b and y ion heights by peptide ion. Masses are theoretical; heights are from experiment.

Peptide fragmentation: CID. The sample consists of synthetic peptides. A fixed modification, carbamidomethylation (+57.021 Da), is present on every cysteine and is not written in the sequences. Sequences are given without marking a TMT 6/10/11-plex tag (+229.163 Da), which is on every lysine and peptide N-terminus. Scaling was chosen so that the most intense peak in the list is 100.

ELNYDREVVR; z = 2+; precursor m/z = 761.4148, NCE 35
274.187 1 y2
329.703 2 y5²⁺
359.213 12 b1
373.256 11 y3
472.297 5 b2
502.298 16 y4
510.769 2 b6²⁺
575.291 3 b7²⁺
582.312 30 y9²⁺
586.340 9 b3
624.825 7 b8²⁺
658.399 66 y5
674.359 23 b9²⁺
749.403 3 b4
864.430 100 b5
936.490 2 y7
1020.531 3 b6
1050.533 2 y8
1149.574 11 b7
1163.617 5 y9
1248.642 3 b8
1347.711 23 b9

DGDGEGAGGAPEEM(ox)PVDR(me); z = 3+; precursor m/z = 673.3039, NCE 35
304.162 1 y2
500.283 12 y4
501.732 100 y8²⁺
517.246 1 b3
537.250 5 y9²⁺
565.761 3 y10²⁺
574.267 2 b4
594.272 9 y11²⁺
629.790 8 y12²⁺
647.318 6 y5
658.301 5 y13²⁺
703.310 2 b5
751.333 1 y15²⁺
760.331 9 b6
776.361 3 y6
831.368 6 b7
888.390 3 b8
945.411 8 b9
1002.456 46 y8
1016.448 42 b10

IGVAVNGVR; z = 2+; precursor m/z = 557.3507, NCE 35
175.119 15 y1
272.664 1 y5²⁺
274.187 1 y2
331.209 4 y3
343.254 34 b1
357.716 2 y7²⁺
400.276 15 b2
445.252 5 y4
499.344 29 b3
544.320 8 y5
570.381 36 b4
615.357 27 y6
669.450 32 b5
714.426 10 y7
771.447 100 y8
783.493 17 b6
840.514 31 b7
939.582 34 b8

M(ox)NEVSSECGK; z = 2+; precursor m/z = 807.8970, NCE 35
376.276 12 y1
377.206 11 b1
433.297 20 y2
448.721 3 y6²⁺
491.249 5 b2
498.255 2 y7²⁺
562.776 5 y8²⁺
593.328 63 y3
619.798 12 y9²⁺
620.291 39 b3
719.360 46 b4
722.370 21 y4
809.402 3 y5
893.424 9 b6
896.435 100 y6
995.503 67 y7
1022.466 25 b7
1124.546 9 y8
1182.497 6 b8
1238.588 30 y9
1239.518 17 b9

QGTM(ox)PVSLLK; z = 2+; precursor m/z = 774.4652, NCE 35
376.276 33 y1
663.333 33 b4
689.476 33 y4
885.597 100 y6

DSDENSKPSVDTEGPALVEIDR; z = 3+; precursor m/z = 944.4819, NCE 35
345.197 5 b1
403.230 4 y3
432.229 2 b2
532.273 3 y4
547.256 23 b3
617.819 27 b7²⁺
631.341 3 y5
666.346 1 b8²⁺
676.299 8 b4
709.862 8 b9²⁺
744.425 5 y6
750.881 8 y14²⁺
759.396 9 b10²⁺
790.342 5 b5
799.407 1 y15²⁺
816.909 100 b11²⁺
867.433 6 b12²⁺
877.374 5 b6
912.515 16 y8
931.955 15 b13²⁺
960.465 7 b14²⁺
969.536 25 y9
978.036 3 y16²⁺
1008.992 3 b15²⁺
1021.552 6 y17²⁺
1044.510 11 b16²⁺
1078.573 10 y18²⁺
1098.579 5 y10
1101.052 5 b17²⁺
1143.095 23 y19²⁺
1150.587 9 b18²⁺
1199.627 46 y11
1200.608 25 y20²⁺
1215.108 9 b19²⁺
1234.632 7 b7
1244.124 10 y21²⁺
1271.650 2 b20²⁺
1314.654 8 y12
1329.163 14 b21²⁺
1413.722 2 y13
1500.754 1 y14
1597.807 15 y15
1632.812 1 b11